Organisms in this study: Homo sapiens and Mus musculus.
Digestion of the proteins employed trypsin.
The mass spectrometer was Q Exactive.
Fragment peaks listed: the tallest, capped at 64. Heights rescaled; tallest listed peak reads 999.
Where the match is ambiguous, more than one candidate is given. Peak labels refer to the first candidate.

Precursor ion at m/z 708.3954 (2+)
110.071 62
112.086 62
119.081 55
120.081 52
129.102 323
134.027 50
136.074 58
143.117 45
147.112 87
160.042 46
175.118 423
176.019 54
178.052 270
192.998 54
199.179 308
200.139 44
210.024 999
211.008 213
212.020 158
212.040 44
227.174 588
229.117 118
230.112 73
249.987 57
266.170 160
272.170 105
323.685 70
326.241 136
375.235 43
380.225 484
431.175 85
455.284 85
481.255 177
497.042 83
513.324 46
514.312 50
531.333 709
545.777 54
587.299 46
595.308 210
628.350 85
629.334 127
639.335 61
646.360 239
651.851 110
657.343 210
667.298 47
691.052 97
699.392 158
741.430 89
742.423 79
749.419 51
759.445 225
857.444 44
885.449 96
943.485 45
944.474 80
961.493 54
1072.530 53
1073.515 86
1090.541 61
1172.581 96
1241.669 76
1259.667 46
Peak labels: 112.086 imm R-NH3, 175.118 y1, 199.179 a2, 227.174 b2, 229.117 internal-VE, 326.241 b3, 380.225 y6++, 431.175 internal-VESD, 455.284 b4, 481.255 y8++, 513.324 y4-H2O, 514.312 y4-NH3, 531.333 y4, 545.777 y9++, 595.308 y10++, 628.350 y5-H2O, 629.334 y5-NH3, 639.335 b6-H2O, 646.360 y5, 651.851 y11++, 657.343 b6, 699.392 p-H2O++, 741.430 y6-H2O, 742.423 y6-NH3, 759.445 y6, 857.444 y7-NH3, 885.449 b8, 943.485 y8-H2O, 944.474 y8-NH3, 961.493 y8, 1072.530 y9-H2O, 1073.515 y9-NH3, 1090.541 y9, 1172.581 y10-NH3, 1241.669 b11
Best candidate: LLVESDIN[+0.9840]SIRR (confidence 99%)
PTMs: deamidation on N8; Molecular formula: C60H106N18O21; Calculated monoisotopic mass: 1414.7780 Da; Share of listed intensity explained: 62%; Protein: Keratin, type I cuticular Ha4 (KRT34, O76011); Position in protein: 153-164; Species: Homo sapiens; Neutral mass: 1414.776 Da; Stretches of unproven order: S5-D6, S9-R11